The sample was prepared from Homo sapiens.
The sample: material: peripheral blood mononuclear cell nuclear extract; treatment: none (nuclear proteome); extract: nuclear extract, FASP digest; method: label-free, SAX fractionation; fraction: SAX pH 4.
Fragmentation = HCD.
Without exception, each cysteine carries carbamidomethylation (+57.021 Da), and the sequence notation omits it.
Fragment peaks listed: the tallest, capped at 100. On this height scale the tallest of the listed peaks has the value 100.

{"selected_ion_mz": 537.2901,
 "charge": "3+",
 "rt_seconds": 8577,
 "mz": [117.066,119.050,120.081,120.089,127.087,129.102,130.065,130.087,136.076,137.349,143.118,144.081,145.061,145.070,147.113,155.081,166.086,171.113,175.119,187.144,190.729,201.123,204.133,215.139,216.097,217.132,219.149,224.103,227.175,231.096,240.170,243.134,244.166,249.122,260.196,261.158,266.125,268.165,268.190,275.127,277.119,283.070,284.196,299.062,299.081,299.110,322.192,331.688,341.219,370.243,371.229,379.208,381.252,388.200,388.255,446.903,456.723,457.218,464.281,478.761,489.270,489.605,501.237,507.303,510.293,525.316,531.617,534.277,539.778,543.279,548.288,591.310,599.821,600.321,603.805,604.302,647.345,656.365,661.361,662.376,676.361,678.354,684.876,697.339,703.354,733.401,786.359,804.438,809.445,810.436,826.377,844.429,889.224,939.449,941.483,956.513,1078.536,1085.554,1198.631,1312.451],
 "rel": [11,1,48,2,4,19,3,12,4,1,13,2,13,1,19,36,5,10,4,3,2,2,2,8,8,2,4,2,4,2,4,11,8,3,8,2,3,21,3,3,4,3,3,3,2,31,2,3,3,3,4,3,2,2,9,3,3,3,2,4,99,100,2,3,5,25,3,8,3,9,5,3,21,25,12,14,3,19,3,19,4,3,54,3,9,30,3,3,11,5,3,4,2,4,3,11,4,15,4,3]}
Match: GSPGILEFFHHQLK, 99%
Modified residues: none | Formula: C76H112N20O19 | Bond coverage: 11 of 13 | Neutral mass: 1608.848 Da | Residues the ladder does not order: G1-S2, L6-E7
Peak labels: 489.605 y12³⁺ isotope | 489.270 y12³⁺ | 684.876 y11²⁺ | 120.081 F immonium | 733.401 y12²⁺ | 525.316 y4 | 600.321 y9²⁺ isotope | 268.165 int. PGI | 599.821 y9²⁺ | 129.102 y1-H2O | 656.365 y10²⁺ | 662.376 y5 | 147.113 y1 | 1085.554 b10 | 145.061 b2 | 130.087 y1-NH3 | 809.445 y6 | 956.513 y7 | 117.066 a2 | 388.255 y3 | 543.279 b10²⁺ | 260.196 y2 | 534.277 b10-H2O²⁺ | 510.293 int. PGILE | 371.229 y3-NH3 | 478.761 y7²⁺ | 1198.631 y9 | 676.361 y11-NH3²⁺ | 591.310 y9-NH3²⁺ | 284.196 int. GIL | 531.617 precursor-NH3³⁺ | 507.303 b6-H2O | 331.688 y5²⁺ | 370.243 y3-H2O | 379.208 int. HQL | 224.103 b3-H2O | 381.252 int. PGIL